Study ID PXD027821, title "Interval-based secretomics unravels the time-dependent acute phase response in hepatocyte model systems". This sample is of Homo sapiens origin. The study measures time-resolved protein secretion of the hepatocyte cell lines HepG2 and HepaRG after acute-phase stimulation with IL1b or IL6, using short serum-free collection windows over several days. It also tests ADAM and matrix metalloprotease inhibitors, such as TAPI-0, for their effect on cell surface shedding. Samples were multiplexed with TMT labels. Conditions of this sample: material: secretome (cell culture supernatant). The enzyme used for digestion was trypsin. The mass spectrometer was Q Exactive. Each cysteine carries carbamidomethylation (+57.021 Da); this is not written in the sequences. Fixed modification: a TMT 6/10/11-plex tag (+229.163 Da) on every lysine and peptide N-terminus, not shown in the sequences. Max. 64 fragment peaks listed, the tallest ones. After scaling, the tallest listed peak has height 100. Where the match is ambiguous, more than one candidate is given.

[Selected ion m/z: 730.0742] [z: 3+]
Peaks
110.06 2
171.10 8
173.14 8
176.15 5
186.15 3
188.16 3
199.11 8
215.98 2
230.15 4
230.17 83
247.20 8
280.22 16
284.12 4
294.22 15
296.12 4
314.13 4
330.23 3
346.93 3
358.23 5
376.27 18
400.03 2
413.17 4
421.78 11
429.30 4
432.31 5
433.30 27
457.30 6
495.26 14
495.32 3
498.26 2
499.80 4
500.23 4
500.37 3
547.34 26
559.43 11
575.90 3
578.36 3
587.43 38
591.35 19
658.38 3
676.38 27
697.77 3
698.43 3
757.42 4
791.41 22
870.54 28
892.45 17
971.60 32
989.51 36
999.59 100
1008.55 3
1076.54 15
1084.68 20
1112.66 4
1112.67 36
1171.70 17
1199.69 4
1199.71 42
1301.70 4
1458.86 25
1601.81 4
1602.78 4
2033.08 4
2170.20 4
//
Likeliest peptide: KPGEELSPTDENGK
Confidence: near certain, 99%
Modified residues: only the fixed ones; Matched intensity: 76%; Cleavages seen: 11 of 13; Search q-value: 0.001; Protein: Aldo-keto reductase family 1 member C3 (AKR1C3, P42330); Order not shown by the fragments: P2-E4
Peak assignments: 199.11 [int PT], 230.17 [whole tag], 284.12 [int PGE], 294.22 [b_1++], 296.12 [int PTD-H2O], 314.13 [int PTD], 376.27 [y_1+], 413.17 [int PGEE], 433.30 [y_2+], 495.26 [y_7++], 547.34 [y_3+], 559.43 [a_1+], 587.43 [b_1+], 591.35 [b_7-H2O++], 658.38 [y_4-H2O+], 676.38 [y_4+], 791.41 [y_5+], 870.54 [b_4+], 892.45 [y_6+], 971.60 [a_5+], 989.51 [y_7+], 999.59 [b_5+], 1076.54 [y_8+], 1084.68 [a_6+], 1112.67 [b_6+], 1199.71 [b_7+]